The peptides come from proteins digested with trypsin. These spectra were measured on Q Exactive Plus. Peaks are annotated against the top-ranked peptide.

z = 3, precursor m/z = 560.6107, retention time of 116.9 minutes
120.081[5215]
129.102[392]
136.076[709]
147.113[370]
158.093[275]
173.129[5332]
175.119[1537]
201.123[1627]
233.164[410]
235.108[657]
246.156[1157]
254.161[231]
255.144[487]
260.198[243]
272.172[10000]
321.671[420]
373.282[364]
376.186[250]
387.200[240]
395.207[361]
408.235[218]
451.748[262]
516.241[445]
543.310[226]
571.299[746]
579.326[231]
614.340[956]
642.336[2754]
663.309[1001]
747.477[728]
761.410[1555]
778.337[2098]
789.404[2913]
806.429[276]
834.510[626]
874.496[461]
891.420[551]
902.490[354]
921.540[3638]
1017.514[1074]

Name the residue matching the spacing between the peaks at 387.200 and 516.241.
The gap is 129.041, which matches glutamate (E), residue mass 129.043.

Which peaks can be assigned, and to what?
{"175.119": "y1 +R", "272.172": "y2 +P", "387.200": "y3 +D", "516.241": "y4 +E", "663.309": "y5 +F", "778.337": "y6 +D", "891.420": "y7 +L", "254.161": "b2 +RP", "408.235": "b4 +PG", "571.299": "b5 +Y", "642.336": "b6 +A", "321.671": "b6²⁺", "789.404": "b7 +F", "395.207": "b7²⁺", "902.490": "b8 +L", "451.748": "b8²⁺", "1017.514": "b9 +D", "158.093": "y1-NH3", "255.144": "y2-NH3", "614.340": "a6", "761.410": "a7", "874.496": "a8", "235.108": "int YA", "376.186": "int FLD", "120.081": "Imm-F", "136.076": "Imm-Y"}

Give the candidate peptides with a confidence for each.
#1 RPPGYAFLDFEDPR | 0.99
Further peaks fit a co-eluting peptide: SISSGFGILLK [z=2] - y1 147.113, b2 201.123, y2 260.198, y3 373.282, y7 747.477, y8 834.510, y9 921.540